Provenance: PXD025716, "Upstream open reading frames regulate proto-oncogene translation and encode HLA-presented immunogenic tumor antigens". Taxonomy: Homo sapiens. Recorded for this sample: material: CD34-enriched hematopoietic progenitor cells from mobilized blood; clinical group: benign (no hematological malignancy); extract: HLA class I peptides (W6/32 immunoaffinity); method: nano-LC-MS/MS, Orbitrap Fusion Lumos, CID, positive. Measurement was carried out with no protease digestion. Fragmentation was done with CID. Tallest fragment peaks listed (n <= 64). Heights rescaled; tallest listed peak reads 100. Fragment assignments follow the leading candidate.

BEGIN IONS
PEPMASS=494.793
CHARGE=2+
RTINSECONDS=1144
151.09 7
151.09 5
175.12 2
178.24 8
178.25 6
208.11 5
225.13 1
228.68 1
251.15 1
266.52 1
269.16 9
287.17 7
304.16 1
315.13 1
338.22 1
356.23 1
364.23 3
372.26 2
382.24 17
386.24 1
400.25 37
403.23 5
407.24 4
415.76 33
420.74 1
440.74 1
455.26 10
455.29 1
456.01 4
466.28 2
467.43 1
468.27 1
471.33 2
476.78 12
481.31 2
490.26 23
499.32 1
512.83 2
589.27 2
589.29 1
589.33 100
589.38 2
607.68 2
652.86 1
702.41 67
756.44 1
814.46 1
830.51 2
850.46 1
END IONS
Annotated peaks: 175.12 is y(1) +R | 304.16 is y(2) +E | 403.23 is y(3) +V | 490.26 is y(4) +S | 589.33 is y(5) +V | 702.41 is y(6) +I | 830.51 is y(7) +K | 415.76 is y(7) 2+ | 466.28 is y(8) 2+ +T | 287.17 is b(3) +GTK | 400.25 is b(4) +I | 499.32 is b(5) +V | 814.46 is b(8) +SVE | 407.24 is y(7)-NH3 2+ | 269.16 is b(3)-H2O | 382.24 is b(4)-H2O | 481.31 is b(5)-H2O | 372.26 is a(4) | 471.33 is a(5)
Best candidate: GTKIVSVER
Confidence in the match: 99%
Next best: nothing close
PTMs: none | Monoisotopic mass: 987.5713 Da | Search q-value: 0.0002 | Protein: Caveolae-associated protein 2 (CAVIN2, O95810) | Protein's organism: Homo sapiens